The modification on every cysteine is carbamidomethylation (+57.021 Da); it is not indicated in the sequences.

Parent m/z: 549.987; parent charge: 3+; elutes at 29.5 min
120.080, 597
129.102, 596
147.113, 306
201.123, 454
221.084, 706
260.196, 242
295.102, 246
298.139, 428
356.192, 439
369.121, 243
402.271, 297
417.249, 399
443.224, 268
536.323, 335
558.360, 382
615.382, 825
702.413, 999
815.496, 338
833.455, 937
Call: FKLFPAEISGGVAAIK
P(correct): 0.99
Monoisotopic mass: 1646.9396 Da
Share of listed intensity explained: 75%
Bond coverage: 8 of 15
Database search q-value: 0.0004
Residues the ladder does not order: F1-F4, P5-E7, G11-V12
What each peak is:
120.08,imm F
129.10,y1-H2O
147.11,y1
201.12,internal IS
260.20,y2
298.14,internal PAE
402.27,y4
536.32,b4
558.36,y6
615.38,y7
702.41,y8
815.50,y9
833.46,b7

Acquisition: Sample conditions: material: biological traces on historical clothing; extract: SDS-PAGE single band, trypsin digest. The proteins had been digested by trypsin. The instrument was Orbitrap Astral.